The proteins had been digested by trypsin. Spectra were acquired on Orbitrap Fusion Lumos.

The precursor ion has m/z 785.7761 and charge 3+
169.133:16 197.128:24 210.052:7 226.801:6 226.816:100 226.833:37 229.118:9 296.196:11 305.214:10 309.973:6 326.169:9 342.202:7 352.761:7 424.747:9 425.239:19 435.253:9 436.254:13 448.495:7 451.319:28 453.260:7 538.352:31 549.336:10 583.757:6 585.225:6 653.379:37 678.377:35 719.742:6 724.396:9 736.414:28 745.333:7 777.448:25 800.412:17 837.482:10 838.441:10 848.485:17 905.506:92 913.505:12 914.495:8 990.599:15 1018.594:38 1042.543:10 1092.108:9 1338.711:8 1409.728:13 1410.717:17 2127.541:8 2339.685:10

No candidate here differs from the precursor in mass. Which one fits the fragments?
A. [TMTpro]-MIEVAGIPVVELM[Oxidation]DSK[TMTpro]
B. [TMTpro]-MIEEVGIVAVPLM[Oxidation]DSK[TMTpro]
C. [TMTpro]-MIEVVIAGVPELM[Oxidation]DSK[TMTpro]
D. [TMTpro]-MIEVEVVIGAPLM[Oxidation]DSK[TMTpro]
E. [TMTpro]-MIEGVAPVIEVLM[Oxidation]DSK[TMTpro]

Option A: [TMTpro]-MIEVAGIPVVELM[Oxidation]DSK[TMTpro].

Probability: 99%
Identified fragments:
169.13  int. PV-CO
197.13  int. PV
229.12  int. EV
296.20  int. PVV
305.21  whole tag
342.20  int. IEV
425.24  int. PVVE
436.25  b1
451.32  y1
538.35  y2
549.34  b2
653.38  y3
678.38  b3
736.41  y4-CH4SO
777.45  b4
800.41  y4
848.49  b5
905.51  b6
913.51  y5
990.60  a7
1018.59  b7
1042.54  y6